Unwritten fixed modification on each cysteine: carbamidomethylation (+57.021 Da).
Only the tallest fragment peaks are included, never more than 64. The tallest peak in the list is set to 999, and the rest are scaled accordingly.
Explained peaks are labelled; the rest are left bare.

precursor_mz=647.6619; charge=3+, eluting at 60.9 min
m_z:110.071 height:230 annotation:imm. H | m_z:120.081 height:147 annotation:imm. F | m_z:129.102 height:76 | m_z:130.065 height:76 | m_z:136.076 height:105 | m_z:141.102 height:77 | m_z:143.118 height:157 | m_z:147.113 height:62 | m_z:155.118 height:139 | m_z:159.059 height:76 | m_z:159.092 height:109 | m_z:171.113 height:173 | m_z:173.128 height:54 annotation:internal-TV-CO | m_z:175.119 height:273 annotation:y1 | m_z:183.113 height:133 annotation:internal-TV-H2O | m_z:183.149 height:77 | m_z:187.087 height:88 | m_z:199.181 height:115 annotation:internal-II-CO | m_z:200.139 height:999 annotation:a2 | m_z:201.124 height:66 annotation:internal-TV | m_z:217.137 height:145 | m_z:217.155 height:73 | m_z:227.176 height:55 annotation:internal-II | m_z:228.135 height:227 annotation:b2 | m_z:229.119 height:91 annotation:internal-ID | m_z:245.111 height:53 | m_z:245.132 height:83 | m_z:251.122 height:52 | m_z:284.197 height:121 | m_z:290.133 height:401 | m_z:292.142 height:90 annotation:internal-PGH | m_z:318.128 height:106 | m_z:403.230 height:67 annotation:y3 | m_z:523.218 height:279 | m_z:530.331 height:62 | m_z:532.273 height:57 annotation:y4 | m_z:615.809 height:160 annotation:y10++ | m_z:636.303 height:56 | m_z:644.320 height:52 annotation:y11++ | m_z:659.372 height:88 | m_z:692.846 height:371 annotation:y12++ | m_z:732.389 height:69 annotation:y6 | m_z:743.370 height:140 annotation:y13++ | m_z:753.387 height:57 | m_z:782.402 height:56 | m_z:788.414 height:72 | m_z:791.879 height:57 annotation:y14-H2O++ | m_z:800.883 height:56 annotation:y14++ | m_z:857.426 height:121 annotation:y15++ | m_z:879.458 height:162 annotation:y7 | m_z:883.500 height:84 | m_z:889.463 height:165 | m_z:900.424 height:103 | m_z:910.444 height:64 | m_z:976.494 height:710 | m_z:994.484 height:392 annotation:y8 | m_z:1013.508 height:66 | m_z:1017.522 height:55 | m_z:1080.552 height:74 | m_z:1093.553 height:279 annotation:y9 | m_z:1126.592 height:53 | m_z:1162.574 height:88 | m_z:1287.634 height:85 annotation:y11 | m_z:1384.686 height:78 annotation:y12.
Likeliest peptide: NIIDTPGHVDFTVEVER
How sure: 99%
Mass error: -0.0 ppm
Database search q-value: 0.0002
Protein: Elongation factor G (fusA, A0A857DG05)
Protein positions: 78-94
Organism: Dehalobacter restrictus
Precursor neutral mass: 1939.964 Da

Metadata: Proteolysis was carried out with trypsin. Instrument = Orbitrap Exploris 480; fragmentation = HCD.